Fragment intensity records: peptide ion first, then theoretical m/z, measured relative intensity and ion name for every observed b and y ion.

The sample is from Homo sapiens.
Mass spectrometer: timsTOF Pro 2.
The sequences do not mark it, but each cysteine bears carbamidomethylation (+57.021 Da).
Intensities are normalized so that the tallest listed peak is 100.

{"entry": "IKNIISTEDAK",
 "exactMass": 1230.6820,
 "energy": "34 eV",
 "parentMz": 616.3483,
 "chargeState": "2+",
 "data": {"218.150": [88, "y2"], "242.186": [37, "b2"], "356.229": [44, "b3"], "563.267": [37, "y5"], "582.397": [64, "b5"], "650.299": [59, "y6"], "763.383": [100, "y7"], "770.477": [43, "b7"], "876.467": [40, "y8"], "990.510": [76, "y9"], "1014.547": [74, "b9"]}}

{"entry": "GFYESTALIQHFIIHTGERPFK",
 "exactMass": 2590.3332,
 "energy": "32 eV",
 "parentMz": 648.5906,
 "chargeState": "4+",
 "data": {"368.160": [37, "b3"], "486.257": [100, "y8^2+"], "497.203": [65, "b4"], "547.335": [77, "y4"], "584.235": [60, "b5"], "676.378": [77, "y5"], "733.399": [56, "y6"], "741.404": [70, "y12^2+"], "805.434": [95, "y13^2+"], "834.447": [92, "y7"], "861.976": [70, "y14^2+"], "918.518": [42, "y15^2+"], "954.036": [18, "y16^2+"], "971.506": [81, "y8"], "1004.560": [66, "y17^2+"], "1048.076": [70, "y18^2+"], "1112.597": [19, "y19^2+"], "1197.674": [25, "y10"], "1344.742": [16, "y11"]}}

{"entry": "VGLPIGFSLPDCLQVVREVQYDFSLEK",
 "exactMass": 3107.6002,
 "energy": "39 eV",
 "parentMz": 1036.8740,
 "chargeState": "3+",
 "data": {"270.181": [39, "b3"], "367.234": [32, "b4"], "480.318": [86, "b5"], "537.340": [32, "b6"], "684.408": [51, "b7"], "771.440": [58, "b8"], "806.422": [100, "y13^2+"], "884.524": [46, "b9"], "1096.604": [46, "b11"], "1113.049": [60, "y18^2+"], "1169.591": [81, "y19^2+"], "1213.107": [30, "y20^2+"], "1243.641": [45, "b22^2+"], "1257.600": [66, "y10"], "1286.641": [76, "y21^2+"], "1315.152": [73, "y22^2+"], "1371.694": [8, "y23^2+"], "1420.220": [62, "y24^2+"]}}

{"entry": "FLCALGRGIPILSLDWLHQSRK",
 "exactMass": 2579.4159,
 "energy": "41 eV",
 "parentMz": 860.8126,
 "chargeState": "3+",
 "data": {"390.246": [31, "y3"], "655.363": [100, "y5"], "954.527": [88, "y7"], "988.540": [74, "b9"], "988.563": [64, "y17^2+"], "1080.624": [85, "y19^2+"], "1160.639": [91, "y20^2+"]}}

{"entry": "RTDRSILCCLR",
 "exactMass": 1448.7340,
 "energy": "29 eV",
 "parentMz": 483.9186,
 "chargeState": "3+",
 "data": {"373.183": [30, "b3"], "448.234": [71, "y3"], "539.286": [84, "y8^2+"], "581.776": [81, "b9^2+"], "608.264": [63, "y4"], "638.318": [100, "b10^2+"], "647.324": [66, "y10^2+"], "721.348": [49, "y5"], "729.400": [59, "b6"], "834.432": [39, "y6"]}}

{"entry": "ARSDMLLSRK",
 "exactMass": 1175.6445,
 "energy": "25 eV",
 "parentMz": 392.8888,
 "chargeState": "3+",
 "data": {"390.246": [15, "y3"], "430.204": [100, "b4"], "503.330": [83, "y4"], "561.245": [36, "b5"], "616.414": [58, "y5"], "674.329": [35, "b6"]}}

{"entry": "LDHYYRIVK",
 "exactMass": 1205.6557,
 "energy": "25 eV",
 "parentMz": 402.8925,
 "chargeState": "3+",
 "data": {"366.177": [63, "b3"], "421.250": [79, "y6^2+"], "424.706": [100, "b6^2+"], "515.366": [43, "y4"], "547.293": [60, "y8^2+"], "678.430": [62, "y5"], "841.493": [78, "y6"], "848.405": [51, "b6"], "961.489": [54, "b7"]}}

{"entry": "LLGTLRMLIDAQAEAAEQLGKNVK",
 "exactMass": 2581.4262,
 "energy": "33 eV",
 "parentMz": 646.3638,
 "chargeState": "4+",
 "data": {"360.224": [60, "y3"], "488.319": [51, "y4"], "493.785": [66, "y9^2+"], "529.304": [100, "y10^2+"], "545.341": [56, "y5"], "593.825": [7, "y11^2+"], "599.355": [42, "b11^2+"], "629.344": [59, "y12^2+"], "658.425": [62, "y6"], "693.373": [58, "y13^2+"], "728.891": [78, "y14^2+"], "785.470": [84, "b7"], "786.405": [90, "y15^2+"], "786.483": [8, "y7"], "842.947": [86, "y16^2+"], "898.554": [54, "b8"], "899.489": [48, "y17^2+"], "915.526": [54, "y8"], "986.563": [80, "y9"], "1011.638": [29, "b9"], "1057.600": [76, "y10"], "1126.665": [42, "b10"], "1186.643": [31, "y11"], "1197.702": [15, "b11"], "1257.680": [49, "y12"], "1385.738": [31, "y13"]}}

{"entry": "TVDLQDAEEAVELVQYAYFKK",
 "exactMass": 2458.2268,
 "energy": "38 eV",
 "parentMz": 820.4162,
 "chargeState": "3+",
 "data": {"201.123": [27, "b2"], "275.208": [18, "y2"], "316.150": [38, "b3"], "422.276": [29, "y3"], "429.234": [9, "b4"], "474.253": [23, "y7^2+"], "523.787": [18, "y8^2+"], "557.293": [22, "b5"], "585.340": [16, "y4"], "644.850": [21, "y10^2+"], "656.377": [12, "y5"], "672.320": [12, "b6"], "694.385": [28, "y11^2+"], "729.903": [15, "y12^2+"], "743.357": [15, "b7"], "794.424": [19, "y13^2+"], "819.440": [37, "y6"], "858.946": [24, "y14^2+"], "872.400": [10, "b8"], "894.464": [19, "y15^2+"], "947.499": [16, "y7"], "951.978": [60, "y16^2+"], "1001.442": [11, "b9"], "1016.007": [59, "y17^2+"], "1046.567": [37, "y8"], "1072.479": [10, "b10"], "1072.549": [52, "y18^2+"], "1130.063": [100, "y19^2+"], "1159.651": [7, "y9"], "1171.548": [10, "b11"], "1179.597": [10, "y20^2+"], "1288.694": [15, "y10"], "1387.762": [22, "y11"], "1413.674": [12, "b13"], "1458.799": [22, "y12"], "1512.743": [12, "b14"], "1587.842": [4, "y13"]}}

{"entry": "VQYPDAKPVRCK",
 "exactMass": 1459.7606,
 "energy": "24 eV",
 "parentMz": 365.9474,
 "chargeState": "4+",
 "data": {"228.134": [13, "b2"], "330.187": [43, "y5^2+"], "391.198": [29, "b3"], "394.234": [46, "y6^2+"], "429.753": [24, "y7^2+"], "463.245": [27, "y3"], "487.266": [49, "y8^2+"], "535.792": [16, "y9^2+"], "562.313": [24, "y4"], "659.366": [100, "y5"], "674.314": [27, "b6"], "787.461": [20, "y6"], "858.498": [21, "y7"], "973.525": [23, "y8"]}}

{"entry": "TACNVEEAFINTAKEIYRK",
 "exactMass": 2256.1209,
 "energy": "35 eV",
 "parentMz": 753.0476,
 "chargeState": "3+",
 "data": {"466.277": [61, "y3"], "546.234": [36, "b5"], "561.817": [84, "y9^2+"], "618.359": [75, "y10^2+"], "691.893": [84, "y11^2+"], "708.404": [34, "y5"], "727.412": [87, "y12^2+"], "775.369": [49, "b14^2+"], "791.933": [56, "y13^2+"], "836.499": [49, "y6"], "856.454": [100, "y14^2+"], "896.433": [6, "b16^2+"], "905.989": [50, "y15^2+"], "907.536": [47, "y7"], "963.010": [16, "y16^2+"], "1008.584": [40, "y8"], "1043.025": [67, "y17^2+"], "1122.627": [63, "y9"]}}

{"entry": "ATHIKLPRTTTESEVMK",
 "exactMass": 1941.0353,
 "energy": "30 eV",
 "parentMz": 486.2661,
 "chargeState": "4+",
 "data": {"278.153": [40, "y2"], "310.151": [32, "b3"], "332.711": [100, "b6^2+"], "377.222": [55, "y3"], "423.235": [32, "b4"], "459.288": [28, "b8^2+"], "506.264": [57, "y4"], "509.811": [47, "b9^2+"], "551.330": [23, "b5"], "560.335": [40, "b10^2+"], "593.296": [30, "y5"], "610.859": [90, "b11^2+"], "639.822": [44, "y11^2+"], "664.414": [28, "b6"], "675.380": [61, "b12^2+"], "718.896": [60, "b13^2+"], "722.339": [31, "y6"], "760.411": [44, "y13^2+"], "761.467": [35, "b7"], "783.418": [32, "b14^2+"], "823.387": [37, "y7"], "832.952": [28, "b15^2+"]}}

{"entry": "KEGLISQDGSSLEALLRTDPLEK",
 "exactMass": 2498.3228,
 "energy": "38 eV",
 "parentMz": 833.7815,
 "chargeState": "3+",
 "data": {"389.239": [65, "y3"], "428.250": [45, "b4"], "486.280": [68, "y8^2+"], "486.292": [68, "y4"], "541.334": [69, "b5"], "578.340": [86, "y10^2+"], "642.862": [58, "y11^2+"], "672.836": [73, "b13^2+"], "756.425": [51, "b7"], "814.946": [100, "y15^2+"], "858.468": [64, "y7"], "871.452": [36, "b8"], "872.460": [45, "y16^2+"], "971.552": [58, "y8"], "980.005": [49, "y18^2+"], "1007.526": [97, "b19^2+"], "1036.547": [52, "y19^2+"], "1102.537": [41, "b11"], "1112.595": [53, "b21^2+"], "1121.600": [49, "y21^2+"], "1155.673": [29, "y10"], "1177.116": [25, "b22^2+"], "1186.121": [48, "y22^2+"], "1344.664": [38, "b13"], "1528.785": [30, "b15"]}}

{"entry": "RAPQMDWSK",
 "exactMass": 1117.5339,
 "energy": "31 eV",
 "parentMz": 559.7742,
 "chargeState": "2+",
 "data": {"228.146": [45, "b2"], "234.145": [46, "y2"], "420.224": [85, "y3"], "453.257": [94, "b4"], "535.251": [33, "y4"], "584.297": [89, "b5"], "666.292": [49, "y5"], "699.324": [100, "b6"], "794.350": [30, "y6"], "885.404": [25, "b7"], "891.403": [30, "y7"], "962.440": [72, "y8"], "972.436": [34, "b8"]}}